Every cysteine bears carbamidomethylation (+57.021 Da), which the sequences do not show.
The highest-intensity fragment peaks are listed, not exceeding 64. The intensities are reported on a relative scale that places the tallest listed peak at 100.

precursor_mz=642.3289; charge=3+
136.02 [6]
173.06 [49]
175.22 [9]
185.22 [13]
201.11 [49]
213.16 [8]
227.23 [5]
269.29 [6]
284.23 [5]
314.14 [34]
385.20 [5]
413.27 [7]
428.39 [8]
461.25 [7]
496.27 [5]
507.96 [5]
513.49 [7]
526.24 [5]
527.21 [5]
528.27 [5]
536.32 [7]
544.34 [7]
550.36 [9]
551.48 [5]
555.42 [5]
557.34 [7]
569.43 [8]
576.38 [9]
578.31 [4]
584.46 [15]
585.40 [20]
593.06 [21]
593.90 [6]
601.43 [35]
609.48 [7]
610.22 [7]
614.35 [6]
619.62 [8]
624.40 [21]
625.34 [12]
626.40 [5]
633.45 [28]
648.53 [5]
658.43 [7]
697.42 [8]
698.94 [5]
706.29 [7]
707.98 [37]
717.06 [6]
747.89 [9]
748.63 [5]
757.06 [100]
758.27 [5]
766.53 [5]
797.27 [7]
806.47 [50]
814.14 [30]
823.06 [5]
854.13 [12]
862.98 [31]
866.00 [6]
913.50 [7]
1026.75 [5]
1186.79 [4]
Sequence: SLLVTELGSSRT(ph)PETVR - 0.55; alternatively SLLVTELGSS(ph)RTPETVR - 0.30; alternatively SLLVTELGS(ph)SRTPETVR - 0.15
Protein: Inositol monophosphatase 1 (IMPA1, P29218) | Organism: Homo sapiens | Precursor neutral mass: 1923.965 Da
Annotated peaks, assuming the first:
136.02 [6] <unassigned>
173.06 [49] <a(2)>
175.22 [9] <y(1)>
185.22 [13] <unassigned>
201.11 [49] <b(2)>
213.16 [8] <unassigned>
227.23 [5] <unassigned>
269.29 [6] <unassigned>
284.23 [5] <unassigned>
314.14 [34] <b(3)>
385.20 [5] <unassigned>
413.27 [7] <b(4)>
428.39 [8] <y(11)^3+>
461.25 [7] <unassigned>
496.27 [5] <b(5)-H2O>
507.96 [5] <y(9)-H3PO4^2+>
513.49 [7] <y(8)^2+>
526.24 [5] <unassigned>
527.21 [5] <unassigned>
528.27 [5] <unassigned>
536.32 [7] <y(10)-H3PO4^2+>
544.34 [7] <unassigned>
550.36 [9] <unassigned>
551.48 [5] <unassigned>
555.42 [5] <unassigned>
557.34 [7] <unassigned>
569.43 [8] <unassigned>
576.38 [9] <y(10)-H2O^2+>
578.31 [4] <unassigned>
584.46 [15] <y(5)-NH3>
585.40 [20] <y(10)^2+>
593.06 [21] <y(11)-H3PO4^2+>
593.90 [6] <unassigned>
601.43 [35] <y(5)>
609.48 [7] <unassigned>
610.22 [7] <unassigned>
614.35 [6] <unassigned>
619.62 [8] <unassigned>
624.40 [21] <unassigned>
625.34 [12] <unassigned>
626.40 [5] <unassigned>
633.45 [28] <unassigned>
648.53 [5] <unassigned>
658.43 [7] <unassigned>
697.42 [8] <unassigned>
698.94 [5] <unassigned>
706.29 [7] <y(12)^2+>
707.98 [37] <y(13)-H3PO4^2+>
717.06 [6] <unassigned>
747.89 [9] <y(13)-H2O^2+>
748.63 [5] <unassigned>
757.06 [100] <y(13)^2+>
758.27 [5] <unassigned>
766.53 [5] <unassigned>
797.27 [7] <unassigned>
806.47 [50] <y(14)^2+>
814.14 [30] <y(15)-H3PO4^2+>
823.06 [5] <unassigned>
854.13 [12] <y(15)-H2O^2+>
862.98 [31] <y(15)^2+>
866.00 [6] <unassigned>
913.50 [7] <unassigned>
1026.75 [5] <unassigned>
1186.79 [4] <unassigned>

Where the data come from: Organism of origin: Homo sapiens. Recorded for this sample: material: fresh frozen brain tissue; clinical group: glioblastoma multiforme. For these measurements the instrument was Orbitrap Fusion Lumos. Fragment masses are of low resolution, good to about 0.5 m/z.